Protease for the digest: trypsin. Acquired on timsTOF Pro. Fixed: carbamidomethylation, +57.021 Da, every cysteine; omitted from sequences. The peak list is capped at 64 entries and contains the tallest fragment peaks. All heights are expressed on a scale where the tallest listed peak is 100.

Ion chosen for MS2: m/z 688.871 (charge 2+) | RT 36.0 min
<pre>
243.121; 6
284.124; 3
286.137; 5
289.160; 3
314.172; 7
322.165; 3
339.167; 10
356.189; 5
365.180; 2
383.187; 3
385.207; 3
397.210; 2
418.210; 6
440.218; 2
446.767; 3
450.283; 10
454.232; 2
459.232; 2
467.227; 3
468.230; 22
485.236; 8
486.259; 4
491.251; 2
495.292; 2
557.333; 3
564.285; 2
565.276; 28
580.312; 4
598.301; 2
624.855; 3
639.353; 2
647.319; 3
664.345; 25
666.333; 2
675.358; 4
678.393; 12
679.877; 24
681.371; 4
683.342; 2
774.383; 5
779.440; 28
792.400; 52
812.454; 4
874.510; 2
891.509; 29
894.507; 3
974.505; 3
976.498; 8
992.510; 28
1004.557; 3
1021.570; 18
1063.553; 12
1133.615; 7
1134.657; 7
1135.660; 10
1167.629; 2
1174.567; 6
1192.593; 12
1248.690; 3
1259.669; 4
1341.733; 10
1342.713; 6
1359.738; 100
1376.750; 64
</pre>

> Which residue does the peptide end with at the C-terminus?
Arginine, symbol R.

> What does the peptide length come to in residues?
12 amino acid residues.

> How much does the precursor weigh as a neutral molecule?
Applying (m/z − 1.00728) × 2 yields 1375.727 Da.

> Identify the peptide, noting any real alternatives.
ALEATVQVFENR
Match probability: 0.90

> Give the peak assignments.
289.160 (y2), 314.172 (b3), 385.207 (b4), 418.210 (y3), 486.259 (b5), 565.276 (y4), 647.319 (y5-NH3), 664.345 (y5), 774.383 (y6-H2O), 792.400 (y6), 812.454 (b8), 974.505 (y8-H2O), 992.510 (y8), 1063.553 (y9), 1174.567 (y10-H2O), 1192.593 (y10)

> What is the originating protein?
GTPase Der (der, A5FIR0), residues 341 to 352.

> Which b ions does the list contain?
b3, b4, b5 and b8.

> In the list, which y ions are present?
y2, y3, y4, y5, y6, y8, y9 and y10.